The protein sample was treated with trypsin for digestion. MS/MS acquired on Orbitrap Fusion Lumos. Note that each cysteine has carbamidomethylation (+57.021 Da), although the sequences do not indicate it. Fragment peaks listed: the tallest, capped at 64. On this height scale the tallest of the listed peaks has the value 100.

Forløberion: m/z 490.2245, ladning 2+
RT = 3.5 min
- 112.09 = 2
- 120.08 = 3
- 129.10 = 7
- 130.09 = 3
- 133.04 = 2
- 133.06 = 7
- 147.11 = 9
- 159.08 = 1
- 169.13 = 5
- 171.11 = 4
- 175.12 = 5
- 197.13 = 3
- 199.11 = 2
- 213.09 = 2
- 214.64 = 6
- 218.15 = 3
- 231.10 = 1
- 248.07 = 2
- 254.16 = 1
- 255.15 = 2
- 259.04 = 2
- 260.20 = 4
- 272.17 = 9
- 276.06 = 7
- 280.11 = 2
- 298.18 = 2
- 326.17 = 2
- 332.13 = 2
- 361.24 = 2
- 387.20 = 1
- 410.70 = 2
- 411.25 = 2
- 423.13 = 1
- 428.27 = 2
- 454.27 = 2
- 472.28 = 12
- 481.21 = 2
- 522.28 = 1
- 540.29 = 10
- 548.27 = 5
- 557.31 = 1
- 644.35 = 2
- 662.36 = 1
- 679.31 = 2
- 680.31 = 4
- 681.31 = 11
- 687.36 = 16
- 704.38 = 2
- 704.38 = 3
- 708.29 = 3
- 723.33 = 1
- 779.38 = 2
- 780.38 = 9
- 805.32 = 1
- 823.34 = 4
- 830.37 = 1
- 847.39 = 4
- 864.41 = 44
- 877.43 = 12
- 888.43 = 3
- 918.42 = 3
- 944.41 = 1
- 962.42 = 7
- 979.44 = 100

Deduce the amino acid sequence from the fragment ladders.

Precursor m/z 490.2245 at 2+ works out to 978.434 Da neutral mass.

From the C-terminus, the y series, with water plus one proton (19.018) as its origin:
y1 175.12: +156.10 = R
y2 272.17: +97.05 = P
y3 428.27: +156.10 = R
y4 557.31: +129.04 = E
y5 704.38: +147.07 = F
y6 864.41: +160.03 = C(+57.02)
Whole peptide (MH+) minus the last y ion: 115.03 = D

The b series is read from the N-terminus and starts from a proton (1.007):
b2 276.06: +275.05 = possibly C(+57.02) + D
b3 423.13: +147.07 = F
b ion 805.32: +382.19 = an open gap
From the end of the b ladder to the whole peptide (MH+, less water): 156.11 = R

It matches DCFERPR, which is 978.434 Da by calculation.

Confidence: 99%
Fragment annotation:
mz,ion
112.09,R-NH3 immonium
120.08,F immonium
133.04,C(cam) immonium
175.12,y_1
248.07,a_2
254.16,y_2-H2O
255.15,y_2-NH3
272.17,y_2
276.06,b_2
411.25,y_3-NH3
423.13,b_3
428.27,y_3
481.21,prec-H2O++
540.29,y_4-NH3
557.31,y_4
687.36,y_5-NH3
704.38,y_5
805.32,b_6
847.39,y_6-NH3
864.41,y_6
979.44,prec